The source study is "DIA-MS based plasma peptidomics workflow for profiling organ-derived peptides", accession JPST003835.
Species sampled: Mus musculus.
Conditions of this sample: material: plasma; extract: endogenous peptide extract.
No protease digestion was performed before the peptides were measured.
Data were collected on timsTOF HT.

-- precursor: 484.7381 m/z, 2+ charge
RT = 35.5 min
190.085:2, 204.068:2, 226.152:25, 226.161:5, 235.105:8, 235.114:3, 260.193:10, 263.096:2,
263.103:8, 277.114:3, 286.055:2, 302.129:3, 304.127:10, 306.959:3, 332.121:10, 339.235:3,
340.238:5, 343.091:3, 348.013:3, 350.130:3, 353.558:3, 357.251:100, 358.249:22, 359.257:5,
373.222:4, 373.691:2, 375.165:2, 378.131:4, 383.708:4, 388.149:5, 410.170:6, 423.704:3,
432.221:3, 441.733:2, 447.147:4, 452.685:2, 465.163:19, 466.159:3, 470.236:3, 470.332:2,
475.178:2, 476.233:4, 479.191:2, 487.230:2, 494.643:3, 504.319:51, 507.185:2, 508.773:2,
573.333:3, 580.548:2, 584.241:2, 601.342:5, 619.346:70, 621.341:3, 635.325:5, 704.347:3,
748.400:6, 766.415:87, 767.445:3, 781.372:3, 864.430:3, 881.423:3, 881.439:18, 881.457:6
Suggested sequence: SDFDFPKL (prob. 0.99)
Modifications: none
Calculated monoisotopic mass: 967.4651 Da
Mass error: -3.6 ppm
Share of listed intensity explained: 67%
Bond coverage: 5 of 7
Measured neutral mass: 967.462 Da
Fragment assignments:
263.103	internal-DF
332.121	b3-H2O
357.251	y3
373.222	internal-FPK
378.131	internal-DFD
383.708	y6^2
410.170	internal-FDF
432.221	y7-H2O^2
447.147	b4-H2O
465.163	b4
476.233	p-NH3^2
504.319	y4
601.342	y5-H2O
619.346	y5
748.400	y6-H2O
766.415	y6
881.439	y7